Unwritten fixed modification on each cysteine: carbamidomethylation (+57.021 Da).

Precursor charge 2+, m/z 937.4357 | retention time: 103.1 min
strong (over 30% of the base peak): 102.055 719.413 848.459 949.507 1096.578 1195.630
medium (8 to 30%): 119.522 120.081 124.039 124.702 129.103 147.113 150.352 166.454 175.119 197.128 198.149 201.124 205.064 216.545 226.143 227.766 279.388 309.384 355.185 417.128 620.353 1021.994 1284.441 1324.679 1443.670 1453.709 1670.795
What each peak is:
175.119 y_1
620.353 y_5
719.413 y_6
848.459 y_7
949.507 y_8
1096.578 y_9
1195.630 y_10
1324.679 y_11
1453.709 y_12
205.064 b_2
102.055 immonium E
120.081 immonium F
Best match: GM[+15.9949]SEEEVFTEVANLFR
P(correct): 0.99
Elemental formula: C81H124N20O29S; Calculated monoisotopic mass: 1872.8564 Da; Error: +0.2 ppm; Backbone bonds with an ion: 10 of 15; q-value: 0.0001; Protein match: Paired amphipathic helix protein Sin3b (SIN3B, O75182); Location: 207-222; Organism: Homo sapiens; Order not shown by the fragments: G1-M2, S3-E4, A12-F15

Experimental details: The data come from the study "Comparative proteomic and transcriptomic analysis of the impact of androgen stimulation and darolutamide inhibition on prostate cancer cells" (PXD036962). In terms of species, the sample is from Homo sapiens. The sample: strain: VCaP; material: prostate cancer cell line. Digest: trypsin. How were the spectra acquired? On Q Exactive Plus, using HCD.